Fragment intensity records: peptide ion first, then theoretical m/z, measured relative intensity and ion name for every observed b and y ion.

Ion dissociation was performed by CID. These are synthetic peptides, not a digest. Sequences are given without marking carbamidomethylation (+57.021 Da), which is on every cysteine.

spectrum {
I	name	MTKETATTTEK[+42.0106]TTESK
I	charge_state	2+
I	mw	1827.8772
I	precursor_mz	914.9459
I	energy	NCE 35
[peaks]
361.190; I=5 b3
363.187; I=3 y3
464.235; I=8 y4
490.233; I=24 b4
533.767; I=2 y9++
565.283; I=17 y5
591.281; I=20 b5
632.808; I=3 b11++
662.318; I=27 b6
733.856; I=2 b13++
735.388; I=35 y6
763.365; I=20 b7
798.902; I=74 y14++
841.893; I=4 b15++
849.426; I=13 y15++
864.413; I=32 b8
965.479; I=49 y8
1066.526; I=51 y9
1094.503; I=14 b10
1167.574; I=100 y10
1238.611; I=55 y11
1264.609; I=11 b11
1339.659; I=85 y12
1365.657; I=15 b12
1466.704; I=2 b13
1468.701; I=45 y13
1595.747; I=20 b14
1596.796; I=8 y14
1682.779; I=2 b15
}

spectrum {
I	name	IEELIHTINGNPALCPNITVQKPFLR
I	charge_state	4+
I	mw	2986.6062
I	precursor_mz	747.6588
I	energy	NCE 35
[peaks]
243.134; I=2 b2
372.177; I=1 b3
485.261; I=2 b4
491.606; I=2 y12+++
529.301; I=2 y13+++
532.324; I=4 y4
585.331; I=100 y15+++
598.345; I=2 b5
608.364; I=3 y10++
617.825; I=18 b11++
623.345; I=5 y16+++
642.352; I=2 y17+++
656.890; I=27 y11++
666.351; I=4 b12++
680.367; I=3 y18+++
701.870; I=11 b13++
718.061; I=2 y19+++
735.404; I=2 b6
736.906; I=42 y12++
793.448; I=44 y13++
797.430; I=5 y21+++
828.966; I=15 y14++
835.125; I=3 y22+++
836.451; I=2 b7
838.427; I=3 b15++
872.820; I=5 y23+++
877.493; I=89 y15++
900.811; I=1 b24+++
915.834; I=26 y24+++
934.514; I=2 y16++
949.535; I=3 b8
958.848; I=3 y25+++
963.025; I=4 y17++
1020.046; I=4 y18++
1063.578; I=2 b9
1120.600; I=2 b10
1234.643; I=11 b11
}

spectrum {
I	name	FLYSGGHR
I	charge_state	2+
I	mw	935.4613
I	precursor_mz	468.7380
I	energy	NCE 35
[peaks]
175.119; I=2 y1
261.160; I=31 b2
312.178; I=1 y2
338.662; I=28 y6++
369.199; I=5 y3
395.204; I=11 y7++
424.223; I=8 b3
426.221; I=17 y4
511.255; I=3 b4
513.253; I=34 y5
676.316; I=100 y6
762.357; I=2 b7
789.400; I=4 y7
}

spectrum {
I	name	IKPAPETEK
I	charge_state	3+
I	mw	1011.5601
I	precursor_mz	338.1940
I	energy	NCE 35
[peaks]
147.113; I=6 y1
170.123; I=1 b3++
189.105; I=2 y3++
205.642; I=4 b4++
242.186; I=21 b2
254.168; I=23 b5++
276.155; I=2 y2
302.153; I=58 y5++
318.689; I=39 b6++
369.213; I=3 b7++
377.203; I=78 y3
386.198; I=98 y7++
410.276; I=12 b4
433.735; I=5 b8++
450.245; I=100 y8++
506.246; I=19 y4
507.329; I=6 b5
603.298; I=19 y5
}

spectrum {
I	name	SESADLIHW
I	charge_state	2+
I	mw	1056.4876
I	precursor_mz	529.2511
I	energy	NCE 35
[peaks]
205.097; I=18 y1
217.082; I=43 b2
284.666; I=4 y4++
304.114; I=8 b3
342.156; I=16 y2
375.151; I=4 b4
421.214; I=4 y7++
427.206; I=6 b8++
455.240; I=11 y3
485.735; I=8 y8++
490.178; I=10 b5
568.324; I=10 y4
603.262; I=6 b6
683.351; I=19 y5
716.346; I=10 b7
754.388; I=15 y6
841.420; I=100 y7
853.405; I=34 b8
}

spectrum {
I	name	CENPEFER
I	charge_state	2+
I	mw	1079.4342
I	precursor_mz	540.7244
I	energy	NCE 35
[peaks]
175.119; I=3 y1
290.081; I=41 b2
304.162; I=8 y2
339.166; I=5 y5++
396.188; I=5 y6++
404.123; I=44 b3
451.230; I=15 y3
501.176; I=2 b4
580.273; I=5 y4
630.219; I=4 b5
677.325; I=100 y5
777.287; I=4 b6
791.368; I=80 y6
906.330; I=3 b7
920.411; I=2 y7
}

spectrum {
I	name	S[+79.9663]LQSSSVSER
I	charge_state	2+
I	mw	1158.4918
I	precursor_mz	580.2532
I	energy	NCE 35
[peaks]
175.119; I=6 y1
281.090; I=7 b2
304.162; I=12 y2
391.194; I=57 y3
409.148; I=48 b3
440.212; I=33 y8++
490.262; I=18 y4
496.180; I=15 b4
496.754; I=5 y9++
664.326; I=27 y6
670.244; I=3 b6
751.358; I=100 y7
769.313; I=10 b7
856.345; I=2 b8
879.417; I=18 y8
985.387; I=6 b9
}

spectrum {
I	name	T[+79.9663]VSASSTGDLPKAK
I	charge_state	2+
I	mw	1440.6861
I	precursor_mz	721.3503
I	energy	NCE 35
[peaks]
218.150; I=3 y2
281.090; I=2 b2
346.245; I=2 y3
364.719; I=1 y7++
368.122; I=3 b3
439.159; I=1 b4
443.298; I=38 y4
502.275; I=2 y10++
537.793; I=15 y11++
556.382; I=94 y5
581.309; I=100 y12++
613.223; I=3 b6
630.843; I=52 y13++
648.298; I=3 b13++
671.409; I=54 y6
728.430; I=11 y7
829.478; I=8 y8
886.319; I=19 b9
916.510; I=14 y9
999.403; I=4 b10
1003.542; I=13 y10
1074.579; I=8 y11
1161.611; I=5 y12
1295.588; I=2 b13
}

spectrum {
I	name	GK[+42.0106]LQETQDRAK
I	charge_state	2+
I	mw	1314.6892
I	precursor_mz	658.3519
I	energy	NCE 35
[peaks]
218.150; I=5 y2
228.134; I=54 b2
299.663; I=1 b5++
341.218; I=41 b3
374.251; I=75 y3
414.217; I=1 b7++
424.217; I=4 y7++
469.277; I=10 b4
471.730; I=5 b8++
488.246; I=9 y8++
489.278; I=27 y4
544.788; I=100 y9++
549.781; I=3 b9++
585.299; I=6 b10++
598.320; I=19 b5
617.337; I=31 y5
629.841; I=17 y10++
699.367; I=7 b6
718.384; I=93 y6
827.426; I=6 b7
847.427; I=92 y7
942.453; I=43 b8
975.485; I=94 y8
1088.569; I=74 y9
1098.554; I=20 b9
1169.591; I=32 b10
}

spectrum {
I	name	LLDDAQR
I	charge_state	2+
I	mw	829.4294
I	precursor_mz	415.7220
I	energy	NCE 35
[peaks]
175.119; I=2 y1
227.175; I=30 b2
303.178; I=3 y2
342.202; I=5 b3
359.180; I=3 y6++
374.215; I=4 y3
457.229; I=2 b4
489.242; I=6 y4
604.269; I=100 y5
656.325; I=1 b6
717.353; I=6 y6
}

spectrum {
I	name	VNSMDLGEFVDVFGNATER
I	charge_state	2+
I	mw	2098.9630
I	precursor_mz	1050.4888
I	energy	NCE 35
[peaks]
405.209; I=7 y3
476.246; I=7 y4
547.218; I=5 b5
590.289; I=9 y5
647.311; I=61 y6
660.302; I=6 b6
717.324; I=4 b7
777.383; I=4 y14++
794.379; I=100 y7
846.366; I=15 b8
893.448; I=29 y8
900.417; I=4 y16++
943.933; I=10 y17++
993.435; I=16 b9
1000.955; I=1 y18++
1008.474; I=89 y9
1092.503; I=16 b10
1107.543; I=43 y10
1207.530; I=15 b11
1254.611; I=62 y11
1306.598; I=24 b12
1383.654; I=15 y12
1440.675; I=56 y13
1453.667; I=15 b13
1510.688; I=3 b14
1553.759; I=16 y14
1624.731; I=3 b15
1668.786; I=11 y15
1695.768; I=5 b16
1796.816; I=1 b17
1886.859; I=1 y17
1925.859; I=3 b18
}

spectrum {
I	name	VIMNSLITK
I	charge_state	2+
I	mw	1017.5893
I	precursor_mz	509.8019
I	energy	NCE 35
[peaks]
147.113; I=2 y1
213.160; I=24 b2
248.160; I=6 y2
344.200; I=2 b3
361.245; I=3 y3
403.726; I=6 y7++
458.243; I=2 b4
460.268; I=3 y8++
474.329; I=2 y4
561.361; I=5 y5
658.359; I=2 b6
675.404; I=13 y6
771.443; I=3 b7
806.444; I=100 y7
872.491; I=9 b8
919.528; I=2 y8
}